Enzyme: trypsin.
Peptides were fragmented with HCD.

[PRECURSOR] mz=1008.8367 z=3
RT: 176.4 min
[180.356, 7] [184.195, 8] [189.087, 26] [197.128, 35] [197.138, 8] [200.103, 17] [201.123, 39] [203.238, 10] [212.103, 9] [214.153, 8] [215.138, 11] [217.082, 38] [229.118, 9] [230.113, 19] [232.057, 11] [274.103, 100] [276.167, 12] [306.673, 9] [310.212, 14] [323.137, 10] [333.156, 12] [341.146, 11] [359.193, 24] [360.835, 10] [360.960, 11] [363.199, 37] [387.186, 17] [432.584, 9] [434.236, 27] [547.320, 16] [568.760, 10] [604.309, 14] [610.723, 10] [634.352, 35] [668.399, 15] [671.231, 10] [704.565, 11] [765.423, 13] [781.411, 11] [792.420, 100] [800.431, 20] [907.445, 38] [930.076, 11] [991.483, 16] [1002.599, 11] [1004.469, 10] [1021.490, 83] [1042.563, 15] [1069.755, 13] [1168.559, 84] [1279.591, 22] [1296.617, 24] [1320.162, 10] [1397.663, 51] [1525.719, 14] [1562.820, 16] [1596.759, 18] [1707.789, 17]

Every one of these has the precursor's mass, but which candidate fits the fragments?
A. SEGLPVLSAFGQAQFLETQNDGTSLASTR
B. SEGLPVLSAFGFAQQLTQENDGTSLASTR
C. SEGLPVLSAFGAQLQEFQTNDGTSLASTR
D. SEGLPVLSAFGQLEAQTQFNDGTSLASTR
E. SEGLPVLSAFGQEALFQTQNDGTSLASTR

Option D.

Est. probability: 0.99
Fragment matches: y2 276.167 | y3 363.199 | y4 434.236 | y5 547.320 | y6 634.352 | y8 792.420 | y9 907.445 | y10 1021.490 | y11 1168.559 | y12 1296.617 | y13 1397.663 | y14 1525.719 | y15 1596.759 | b2 217.082 | b3 274.103 | b4 387.186 | y10-NH3 1004.469 | y12-NH3 1279.591 | y16-H2O 1707.789 | a2 189.087 | a4 359.193 | int. PV 197.128 | int. AQ 200.103 | int. LS 201.123 | int. QT-H2O 212.103 | int. QT 230.113 | int. LPV 310.212 | int. FGQ 333.156